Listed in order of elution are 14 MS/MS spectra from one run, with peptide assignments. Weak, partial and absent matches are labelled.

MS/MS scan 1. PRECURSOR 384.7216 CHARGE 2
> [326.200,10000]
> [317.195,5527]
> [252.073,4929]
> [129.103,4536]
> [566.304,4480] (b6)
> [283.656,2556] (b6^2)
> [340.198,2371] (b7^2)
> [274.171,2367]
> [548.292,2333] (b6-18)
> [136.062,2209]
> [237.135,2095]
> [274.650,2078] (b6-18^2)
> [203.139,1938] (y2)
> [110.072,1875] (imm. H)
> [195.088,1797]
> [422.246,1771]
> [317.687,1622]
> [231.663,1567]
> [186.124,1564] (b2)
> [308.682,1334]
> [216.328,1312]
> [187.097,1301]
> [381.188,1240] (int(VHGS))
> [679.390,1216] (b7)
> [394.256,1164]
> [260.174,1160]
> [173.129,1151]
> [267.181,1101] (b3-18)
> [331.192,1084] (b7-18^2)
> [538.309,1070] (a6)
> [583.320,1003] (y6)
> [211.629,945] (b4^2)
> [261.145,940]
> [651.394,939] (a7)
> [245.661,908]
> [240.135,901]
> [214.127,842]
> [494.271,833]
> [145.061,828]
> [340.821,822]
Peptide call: GKVHGSLA, 95%
Calculated monoisotopic mass: 767.4290 Da | Taxon: Arabidopsis thaliana

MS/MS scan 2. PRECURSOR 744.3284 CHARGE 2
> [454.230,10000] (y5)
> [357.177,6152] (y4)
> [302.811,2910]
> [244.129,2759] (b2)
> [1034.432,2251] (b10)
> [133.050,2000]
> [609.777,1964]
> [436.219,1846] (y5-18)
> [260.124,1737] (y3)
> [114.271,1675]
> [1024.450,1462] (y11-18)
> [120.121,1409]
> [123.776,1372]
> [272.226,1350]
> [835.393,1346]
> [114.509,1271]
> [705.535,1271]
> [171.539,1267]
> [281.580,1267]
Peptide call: DKSDSDDATVPPPSG, 90%
Calculated monoisotopic mass: 1486.6423 Da | Taxon: Arabidopsis thaliana

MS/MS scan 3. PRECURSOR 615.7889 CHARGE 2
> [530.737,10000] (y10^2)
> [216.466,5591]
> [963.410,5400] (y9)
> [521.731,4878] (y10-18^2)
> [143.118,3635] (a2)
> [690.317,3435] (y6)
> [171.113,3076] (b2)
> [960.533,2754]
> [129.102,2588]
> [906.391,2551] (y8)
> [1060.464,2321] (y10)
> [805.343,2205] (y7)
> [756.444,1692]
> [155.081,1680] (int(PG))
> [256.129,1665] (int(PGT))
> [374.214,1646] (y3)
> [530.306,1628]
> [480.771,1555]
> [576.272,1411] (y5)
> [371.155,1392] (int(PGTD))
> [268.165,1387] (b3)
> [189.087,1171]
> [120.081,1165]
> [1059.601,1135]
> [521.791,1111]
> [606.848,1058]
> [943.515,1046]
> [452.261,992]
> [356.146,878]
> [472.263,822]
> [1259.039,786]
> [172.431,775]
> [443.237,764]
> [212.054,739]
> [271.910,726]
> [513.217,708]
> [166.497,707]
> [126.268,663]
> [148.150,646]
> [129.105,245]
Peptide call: GLPGTDNSDQAR, 99%
Calculated monoisotopic mass: 1229.5636 Da

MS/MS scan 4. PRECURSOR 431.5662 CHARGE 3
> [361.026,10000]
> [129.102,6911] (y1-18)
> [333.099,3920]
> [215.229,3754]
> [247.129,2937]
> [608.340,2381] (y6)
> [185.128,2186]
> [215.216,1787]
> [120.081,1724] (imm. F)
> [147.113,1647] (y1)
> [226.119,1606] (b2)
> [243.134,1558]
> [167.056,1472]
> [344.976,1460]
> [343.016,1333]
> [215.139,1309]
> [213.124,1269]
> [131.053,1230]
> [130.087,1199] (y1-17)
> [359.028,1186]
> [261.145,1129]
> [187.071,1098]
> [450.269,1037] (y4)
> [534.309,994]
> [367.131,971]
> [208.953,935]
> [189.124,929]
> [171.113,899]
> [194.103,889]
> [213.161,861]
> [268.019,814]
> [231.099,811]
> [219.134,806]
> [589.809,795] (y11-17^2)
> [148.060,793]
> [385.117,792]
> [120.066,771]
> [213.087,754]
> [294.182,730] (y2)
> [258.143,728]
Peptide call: PQTETKASVGFK, 80%

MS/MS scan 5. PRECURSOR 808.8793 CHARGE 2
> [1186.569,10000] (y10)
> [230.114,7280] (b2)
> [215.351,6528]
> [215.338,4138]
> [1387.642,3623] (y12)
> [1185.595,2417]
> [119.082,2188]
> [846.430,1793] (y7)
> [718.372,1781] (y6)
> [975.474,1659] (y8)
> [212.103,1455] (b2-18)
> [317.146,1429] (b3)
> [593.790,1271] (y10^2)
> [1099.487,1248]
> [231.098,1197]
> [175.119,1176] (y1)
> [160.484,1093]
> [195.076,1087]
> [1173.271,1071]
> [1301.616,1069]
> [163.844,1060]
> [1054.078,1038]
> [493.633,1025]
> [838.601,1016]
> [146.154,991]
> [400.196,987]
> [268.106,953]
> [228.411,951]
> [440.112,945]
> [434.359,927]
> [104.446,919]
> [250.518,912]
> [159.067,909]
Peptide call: TQSNPNEQSVELN[+0.9840]R, 85%
Calculated monoisotopic mass: 1615.7438 Da | Taxon: Arabidopsis thaliana

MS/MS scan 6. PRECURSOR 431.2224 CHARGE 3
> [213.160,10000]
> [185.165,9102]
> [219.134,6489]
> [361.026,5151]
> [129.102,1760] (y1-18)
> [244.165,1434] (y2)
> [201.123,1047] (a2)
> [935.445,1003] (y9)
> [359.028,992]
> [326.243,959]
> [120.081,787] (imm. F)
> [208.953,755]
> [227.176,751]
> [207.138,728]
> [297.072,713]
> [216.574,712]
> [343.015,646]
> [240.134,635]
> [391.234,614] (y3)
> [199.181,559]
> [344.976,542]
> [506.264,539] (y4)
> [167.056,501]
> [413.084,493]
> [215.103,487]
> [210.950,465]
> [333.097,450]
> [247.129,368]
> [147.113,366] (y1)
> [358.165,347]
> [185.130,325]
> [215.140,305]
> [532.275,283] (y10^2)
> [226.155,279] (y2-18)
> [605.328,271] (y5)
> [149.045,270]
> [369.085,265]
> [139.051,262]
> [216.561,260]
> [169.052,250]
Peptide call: VEKSGGEVN[+0.9840]FPK, 90%
Calculated monoisotopic mass: 1290.6456 Da | Taxon: Arabidopsis thaliana

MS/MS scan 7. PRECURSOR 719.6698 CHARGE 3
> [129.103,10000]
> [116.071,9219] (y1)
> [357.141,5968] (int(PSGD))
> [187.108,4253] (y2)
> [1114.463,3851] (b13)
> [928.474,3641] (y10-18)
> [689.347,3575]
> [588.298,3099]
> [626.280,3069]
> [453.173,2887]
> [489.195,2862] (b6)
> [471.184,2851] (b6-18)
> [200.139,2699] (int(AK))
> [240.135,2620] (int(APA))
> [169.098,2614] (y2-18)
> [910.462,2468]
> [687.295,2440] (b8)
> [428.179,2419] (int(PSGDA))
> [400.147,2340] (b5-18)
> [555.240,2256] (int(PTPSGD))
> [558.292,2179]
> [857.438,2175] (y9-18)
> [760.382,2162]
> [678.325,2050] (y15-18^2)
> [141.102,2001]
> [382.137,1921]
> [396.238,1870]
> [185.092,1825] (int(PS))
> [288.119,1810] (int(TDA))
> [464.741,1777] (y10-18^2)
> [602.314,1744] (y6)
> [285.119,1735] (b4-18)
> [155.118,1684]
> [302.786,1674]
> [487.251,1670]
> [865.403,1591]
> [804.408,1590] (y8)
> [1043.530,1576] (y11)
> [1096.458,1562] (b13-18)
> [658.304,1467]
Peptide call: GGSTDAPTPSGDAPAATTTDAKAP, 90%
Calculated monoisotopic mass: 2155.9869 Da

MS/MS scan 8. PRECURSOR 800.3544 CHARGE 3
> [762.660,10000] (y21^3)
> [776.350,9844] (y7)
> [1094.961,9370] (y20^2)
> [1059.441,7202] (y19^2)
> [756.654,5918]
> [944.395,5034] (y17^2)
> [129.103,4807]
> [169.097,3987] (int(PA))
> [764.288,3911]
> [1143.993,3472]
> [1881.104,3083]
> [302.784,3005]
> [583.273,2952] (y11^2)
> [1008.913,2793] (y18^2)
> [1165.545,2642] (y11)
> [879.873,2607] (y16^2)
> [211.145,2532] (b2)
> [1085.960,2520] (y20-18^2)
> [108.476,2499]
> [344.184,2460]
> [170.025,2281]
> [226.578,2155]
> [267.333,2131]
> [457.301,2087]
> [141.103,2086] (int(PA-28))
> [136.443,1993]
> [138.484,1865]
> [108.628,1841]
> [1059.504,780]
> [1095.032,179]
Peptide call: IPATEEDFDSESSSKPNRSESS, 90%
Calculated monoisotopic mass: 2398.0408 Da

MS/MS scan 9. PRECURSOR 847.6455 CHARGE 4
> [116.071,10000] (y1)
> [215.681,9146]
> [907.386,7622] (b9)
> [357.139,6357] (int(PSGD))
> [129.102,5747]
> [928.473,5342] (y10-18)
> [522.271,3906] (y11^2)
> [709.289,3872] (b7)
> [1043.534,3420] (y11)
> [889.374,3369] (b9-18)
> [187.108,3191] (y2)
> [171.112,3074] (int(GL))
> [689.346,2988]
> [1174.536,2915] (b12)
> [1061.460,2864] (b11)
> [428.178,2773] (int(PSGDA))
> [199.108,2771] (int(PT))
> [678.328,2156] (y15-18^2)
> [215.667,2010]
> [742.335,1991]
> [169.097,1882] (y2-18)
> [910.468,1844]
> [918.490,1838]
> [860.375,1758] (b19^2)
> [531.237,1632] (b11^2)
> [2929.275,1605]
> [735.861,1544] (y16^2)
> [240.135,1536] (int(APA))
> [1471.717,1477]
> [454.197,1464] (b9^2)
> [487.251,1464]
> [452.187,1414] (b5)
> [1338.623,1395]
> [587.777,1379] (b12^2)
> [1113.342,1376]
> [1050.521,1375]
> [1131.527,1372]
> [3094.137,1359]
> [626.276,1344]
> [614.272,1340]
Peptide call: GAEGHQEPTPGLGGGSTDAPTPSGDAPAATTTDAKAP, 90%
Calculated monoisotopic mass: 3386.5498 Da

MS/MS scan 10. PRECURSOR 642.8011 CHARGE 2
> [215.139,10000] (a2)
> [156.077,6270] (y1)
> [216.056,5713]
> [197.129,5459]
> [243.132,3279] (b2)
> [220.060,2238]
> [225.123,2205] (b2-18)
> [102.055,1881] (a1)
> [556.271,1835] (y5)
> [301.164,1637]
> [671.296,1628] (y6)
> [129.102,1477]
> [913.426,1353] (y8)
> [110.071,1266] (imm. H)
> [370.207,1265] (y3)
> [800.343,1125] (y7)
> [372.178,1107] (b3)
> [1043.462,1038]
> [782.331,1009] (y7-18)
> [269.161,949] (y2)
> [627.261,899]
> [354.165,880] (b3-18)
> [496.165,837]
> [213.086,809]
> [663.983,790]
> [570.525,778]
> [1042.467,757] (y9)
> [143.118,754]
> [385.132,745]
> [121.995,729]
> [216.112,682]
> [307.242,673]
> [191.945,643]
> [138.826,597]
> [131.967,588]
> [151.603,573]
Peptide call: EIELEDGETIH, 99%
Calculated monoisotopic mass: 1283.5881 Da

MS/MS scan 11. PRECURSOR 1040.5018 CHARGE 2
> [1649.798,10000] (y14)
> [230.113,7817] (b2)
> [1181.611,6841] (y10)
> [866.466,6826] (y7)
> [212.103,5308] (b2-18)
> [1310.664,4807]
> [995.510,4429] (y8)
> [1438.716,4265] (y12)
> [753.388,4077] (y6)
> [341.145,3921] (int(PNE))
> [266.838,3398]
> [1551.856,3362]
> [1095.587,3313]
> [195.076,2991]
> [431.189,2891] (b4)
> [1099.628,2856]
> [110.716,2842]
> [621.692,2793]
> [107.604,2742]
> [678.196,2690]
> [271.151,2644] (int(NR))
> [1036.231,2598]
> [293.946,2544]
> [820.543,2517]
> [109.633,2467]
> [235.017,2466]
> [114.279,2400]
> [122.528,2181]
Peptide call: TQSNPNEQSVELNRTSLY, 90%
Calculated monoisotopic mass: 2078.9869 Da | Taxon: Arabidopsis thaliana

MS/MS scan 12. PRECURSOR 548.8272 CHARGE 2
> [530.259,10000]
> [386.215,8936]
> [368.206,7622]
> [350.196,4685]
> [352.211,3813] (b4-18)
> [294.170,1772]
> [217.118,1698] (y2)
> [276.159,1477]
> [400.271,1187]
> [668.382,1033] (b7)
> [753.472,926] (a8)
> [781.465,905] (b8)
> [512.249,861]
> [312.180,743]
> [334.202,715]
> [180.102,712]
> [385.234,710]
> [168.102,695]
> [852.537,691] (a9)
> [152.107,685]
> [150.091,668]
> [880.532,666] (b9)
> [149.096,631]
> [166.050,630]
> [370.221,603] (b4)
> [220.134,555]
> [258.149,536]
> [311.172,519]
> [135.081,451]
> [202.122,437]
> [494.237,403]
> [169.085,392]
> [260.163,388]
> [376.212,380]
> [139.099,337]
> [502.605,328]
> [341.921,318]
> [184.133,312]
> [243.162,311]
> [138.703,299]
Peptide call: ARAAALNIVPT, 55%

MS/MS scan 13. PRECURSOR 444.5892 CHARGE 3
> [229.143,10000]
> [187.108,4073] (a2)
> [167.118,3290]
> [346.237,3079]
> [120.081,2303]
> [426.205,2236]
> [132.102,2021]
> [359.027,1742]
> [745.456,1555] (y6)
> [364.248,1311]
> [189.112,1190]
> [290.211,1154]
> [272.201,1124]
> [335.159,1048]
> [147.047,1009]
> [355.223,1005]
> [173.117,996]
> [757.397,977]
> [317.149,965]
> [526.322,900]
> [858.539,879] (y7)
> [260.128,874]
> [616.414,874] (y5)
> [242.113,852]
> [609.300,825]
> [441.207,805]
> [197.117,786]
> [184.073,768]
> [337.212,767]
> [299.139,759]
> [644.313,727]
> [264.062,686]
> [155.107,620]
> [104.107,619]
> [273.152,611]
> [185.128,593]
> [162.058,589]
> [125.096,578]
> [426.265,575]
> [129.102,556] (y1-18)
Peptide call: DVSTALELTVRK, 80%

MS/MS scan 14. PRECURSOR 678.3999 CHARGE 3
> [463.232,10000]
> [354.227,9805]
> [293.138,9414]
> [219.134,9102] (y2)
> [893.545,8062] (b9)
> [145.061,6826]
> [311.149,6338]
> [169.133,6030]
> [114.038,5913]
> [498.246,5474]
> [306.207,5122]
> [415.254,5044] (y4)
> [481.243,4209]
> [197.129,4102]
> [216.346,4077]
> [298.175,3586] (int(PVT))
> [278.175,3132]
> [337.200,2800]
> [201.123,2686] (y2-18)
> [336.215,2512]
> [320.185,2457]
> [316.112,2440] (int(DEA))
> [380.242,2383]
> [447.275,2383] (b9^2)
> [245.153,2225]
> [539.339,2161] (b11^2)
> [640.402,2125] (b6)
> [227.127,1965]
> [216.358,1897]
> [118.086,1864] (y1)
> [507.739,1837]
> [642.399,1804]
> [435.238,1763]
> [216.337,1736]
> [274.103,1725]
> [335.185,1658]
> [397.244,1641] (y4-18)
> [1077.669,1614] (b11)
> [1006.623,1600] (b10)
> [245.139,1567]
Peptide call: LEGKVLPGVIALDEAIPVTV, 90%
Calculated monoisotopic mass: 2032.1820 Da | Taxon: Arabidopsis thaliana

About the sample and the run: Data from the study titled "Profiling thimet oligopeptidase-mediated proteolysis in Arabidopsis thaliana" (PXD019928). Material from Arabidopsis thaliana was analysed. Conditions of this sample: strain: Col-0; material: leaf (rosette); time: 6 weeks; extract: TCA/acetone extract, SCX peptide enrichment. enzyme=trypsin. Recorded on Q Exactive HF-X.